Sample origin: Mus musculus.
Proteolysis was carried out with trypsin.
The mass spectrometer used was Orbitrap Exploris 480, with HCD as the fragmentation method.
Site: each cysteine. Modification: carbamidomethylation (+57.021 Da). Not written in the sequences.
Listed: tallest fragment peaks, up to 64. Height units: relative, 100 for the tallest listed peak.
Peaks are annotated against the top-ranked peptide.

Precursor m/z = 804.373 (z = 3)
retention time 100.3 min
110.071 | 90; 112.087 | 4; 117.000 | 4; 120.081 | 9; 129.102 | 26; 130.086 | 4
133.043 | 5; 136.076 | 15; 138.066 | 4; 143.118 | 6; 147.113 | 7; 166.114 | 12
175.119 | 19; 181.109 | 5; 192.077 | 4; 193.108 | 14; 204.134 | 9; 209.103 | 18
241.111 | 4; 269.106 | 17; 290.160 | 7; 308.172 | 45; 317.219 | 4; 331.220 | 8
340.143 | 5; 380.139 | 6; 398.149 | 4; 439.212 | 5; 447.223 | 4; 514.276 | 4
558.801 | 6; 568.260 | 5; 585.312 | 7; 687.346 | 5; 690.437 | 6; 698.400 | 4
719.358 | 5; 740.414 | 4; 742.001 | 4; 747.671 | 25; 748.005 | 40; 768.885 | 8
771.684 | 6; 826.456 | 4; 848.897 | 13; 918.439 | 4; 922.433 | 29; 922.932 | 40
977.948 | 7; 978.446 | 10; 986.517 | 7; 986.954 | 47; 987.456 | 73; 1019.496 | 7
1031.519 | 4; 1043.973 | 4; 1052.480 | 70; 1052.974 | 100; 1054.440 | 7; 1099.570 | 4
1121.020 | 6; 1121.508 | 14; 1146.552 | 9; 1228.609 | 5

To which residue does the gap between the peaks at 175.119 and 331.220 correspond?
The step is 156.101; arginine (R) has residue mass 156.101 and matches it.

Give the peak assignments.
175.12 is y1 +R; 331.22 is y2 +R; 166.11 is y2++; 558.80 is y9++; 687.35 is y11++ +QE; 768.89 is y12++ +Y; 848.90 is y13++ +C; 922.43 is y14++ +F; 986.95 is y15++ +E; 1052.48 is y16++ +M; 747.67 is y17+++ +H; 308.17 is b3 +VAH; 439.21 is b4 +M; 568.26 is b5 +E; 514.28 is y4-NH3; 585.31 is y5-NH3; 698.40 is y6-NH3; 826.46 is y7-NH3; 1099.57 is y9-NH3; 1228.61 is y10-NH3; 977.95 is y15-H2O++; 978.45 is y15-NH3++; 290.16 is b3-H2O; 143.12 is a2; 181.11 is internal-AH-CO; 209.10 is internal-AH; 241.11 is internal-HM-CO; 269.11 is internal-HM; 340.14 is internal-AHM; 380.14 is internal-HME-H2O; 398.15 is internal-HME; 110.07 is H immonium; 112.09 is R-NH3 immonium; 120.08 is F immonium; 133.04 is C(cam) immonium; 136.08 is Y immonium; 748.01 is y17+++ iso1; 922.93 is y14++ iso1; 987.46 is y15++ iso1; 1052.97 is y16++ iso1

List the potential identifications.
- VAHMEFCYQELCQLAAERR: confident